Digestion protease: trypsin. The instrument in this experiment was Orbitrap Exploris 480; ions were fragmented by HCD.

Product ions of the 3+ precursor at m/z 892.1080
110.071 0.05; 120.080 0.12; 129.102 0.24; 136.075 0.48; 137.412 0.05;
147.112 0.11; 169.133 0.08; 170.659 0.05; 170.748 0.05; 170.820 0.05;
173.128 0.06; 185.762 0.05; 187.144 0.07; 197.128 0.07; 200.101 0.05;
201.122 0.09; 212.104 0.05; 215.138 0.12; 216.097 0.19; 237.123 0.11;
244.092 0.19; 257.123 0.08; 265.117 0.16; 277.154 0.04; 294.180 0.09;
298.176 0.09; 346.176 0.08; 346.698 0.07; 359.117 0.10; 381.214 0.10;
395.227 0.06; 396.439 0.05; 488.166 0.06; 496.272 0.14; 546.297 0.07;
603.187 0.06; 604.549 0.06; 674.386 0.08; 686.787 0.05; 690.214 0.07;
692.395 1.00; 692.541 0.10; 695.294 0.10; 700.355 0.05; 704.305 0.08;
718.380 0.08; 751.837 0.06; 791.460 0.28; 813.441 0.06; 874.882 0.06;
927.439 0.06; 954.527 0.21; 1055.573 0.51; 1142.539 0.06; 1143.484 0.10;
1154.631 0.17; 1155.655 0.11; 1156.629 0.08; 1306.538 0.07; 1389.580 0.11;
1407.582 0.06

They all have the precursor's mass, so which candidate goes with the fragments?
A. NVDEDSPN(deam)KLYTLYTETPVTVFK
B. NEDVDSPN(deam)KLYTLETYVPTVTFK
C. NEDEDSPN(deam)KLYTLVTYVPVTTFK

Selected: C, NEDEDSPN(deam)KLYTLVTYVPVTTFK. Ion types: b and y; matched: 4 for A, 11 for B and 20 for C.

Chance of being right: 90%
Identified fragments:
- y1, 147.112
- y2, 294.180
- y3, 395.227
- y4, 496.272
- y5^2, 298.176
- y6, 692.395
- y6^2, 346.698
- y7, 791.460
- y8, 954.527
- y9, 1055.573
- y10, 1154.631
- b2, 244.092
- b3, 359.117
- b4, 488.166
- b5, 603.187
- b6, 690.214
- b10, 1143.484
- b11, 1306.538
- b12, 1407.582
- b12^2, 704.305
- y1-H2O, 129.102
- y2-NH3, 277.154
- y6-H2O, 674.386
- b12-H2O, 1389.580
- b12-H2O^2, 695.294
- b13-H2O^2, 751.837
- a2, 216.097
- VP-CO internal, 169.133
- VT-CO internal, 173.128
- TL-CO internal, 187.144
- VP internal, 197.128
- VT internal, 201.122
- TL internal, 215.138
- YT-CO internal, 237.123
- YT internal, 265.117
- F immonium, 120.080
- Y immonium, 136.075